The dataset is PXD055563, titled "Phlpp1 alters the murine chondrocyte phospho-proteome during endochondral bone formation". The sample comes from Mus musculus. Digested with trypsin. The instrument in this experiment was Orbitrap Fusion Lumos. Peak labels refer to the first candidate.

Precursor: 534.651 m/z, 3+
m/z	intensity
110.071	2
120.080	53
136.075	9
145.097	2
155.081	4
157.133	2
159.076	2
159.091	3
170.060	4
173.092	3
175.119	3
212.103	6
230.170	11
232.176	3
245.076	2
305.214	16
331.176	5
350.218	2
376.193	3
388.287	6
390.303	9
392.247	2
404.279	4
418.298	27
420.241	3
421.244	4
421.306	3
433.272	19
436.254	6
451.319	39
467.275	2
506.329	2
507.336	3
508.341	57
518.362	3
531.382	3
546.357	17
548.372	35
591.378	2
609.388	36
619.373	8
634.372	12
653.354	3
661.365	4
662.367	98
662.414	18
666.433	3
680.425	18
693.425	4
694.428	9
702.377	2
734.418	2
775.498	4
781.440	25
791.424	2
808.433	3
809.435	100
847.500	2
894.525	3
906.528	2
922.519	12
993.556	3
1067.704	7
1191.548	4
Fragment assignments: y1 451.319, y2 508.341, y3 609.388, y4 680.425, b1 418.298, b3 662.367, b4 809.435, b5 922.519, b6 993.556, y3-H2O 591.378, y4-H2O 662.414, y5-H2O 775.498, b4-H2O 791.424, a1 390.303, a3 634.372, a4 781.440, a5 894.525, internal-AT-CO 145.097, internal-AT-H2O 155.081, internal-TG 159.076, internal-AT 173.092, internal-DE 245.076, Imm-F 120.080, cleaved tag 305.214
Leading candidate: (tmtpro)-IDEFLATGK(tmtpro) (confident)
Formula: C61[13C]14H122N12[15N]4O21; Theoretical neutral mass: 1600.9322 Da; Explained intensity: 71%; Bond coverage: 7 of 8; Order taken from the database: D2-E3